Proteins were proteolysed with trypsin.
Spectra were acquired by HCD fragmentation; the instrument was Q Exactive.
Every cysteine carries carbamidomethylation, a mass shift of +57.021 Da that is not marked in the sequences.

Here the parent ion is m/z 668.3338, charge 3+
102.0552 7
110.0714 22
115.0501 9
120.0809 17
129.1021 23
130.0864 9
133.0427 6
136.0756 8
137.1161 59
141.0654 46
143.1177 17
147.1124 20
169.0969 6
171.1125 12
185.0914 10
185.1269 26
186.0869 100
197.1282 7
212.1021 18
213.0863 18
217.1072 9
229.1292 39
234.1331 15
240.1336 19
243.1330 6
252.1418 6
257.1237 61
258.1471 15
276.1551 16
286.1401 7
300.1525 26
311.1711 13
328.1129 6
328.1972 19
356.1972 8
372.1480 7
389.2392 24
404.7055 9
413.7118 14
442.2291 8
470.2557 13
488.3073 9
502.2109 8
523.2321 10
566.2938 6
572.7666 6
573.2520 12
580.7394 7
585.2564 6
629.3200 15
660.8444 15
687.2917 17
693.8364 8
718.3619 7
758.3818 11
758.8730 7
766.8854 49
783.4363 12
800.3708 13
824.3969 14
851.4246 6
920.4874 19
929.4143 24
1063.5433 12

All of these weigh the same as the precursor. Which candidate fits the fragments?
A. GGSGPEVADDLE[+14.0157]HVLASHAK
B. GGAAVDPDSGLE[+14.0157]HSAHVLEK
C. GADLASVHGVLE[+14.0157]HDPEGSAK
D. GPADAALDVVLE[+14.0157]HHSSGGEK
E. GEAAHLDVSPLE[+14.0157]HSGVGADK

B, that is, GGAAVDPDSGLE[+14.0157]HSAHVLEK. Matches among the b and y ions: 2 for A, 14 for B, 2 for C, 2 for D and 1 for E.

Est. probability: 90%
Ion assignments:
186.0869: b3
257.1237: b4
766.8854: y14^2+
229.1292: a4
389.2392: y3
129.1021: y1-18
110.0714: immonium H
147.1124: y1
920.4874: y8
213.0863: DP internal
143.1177: AV-28 internal
276.1551: y2
660.8444: y12^2+
258.1471: y2-18
824.3969: y15^2+
1063.5433: y9
171.1125: AV internal
783.4363: y7
758.3818: y14-17^2+
185.0914: DP-28 internal
130.0864: y1-17
488.3073: y4
115.0501: b2
286.1401: AVD internal
102.0552: immonium E
718.3619: y13^2+
243.1330: LE internal
328.1129: DPD internal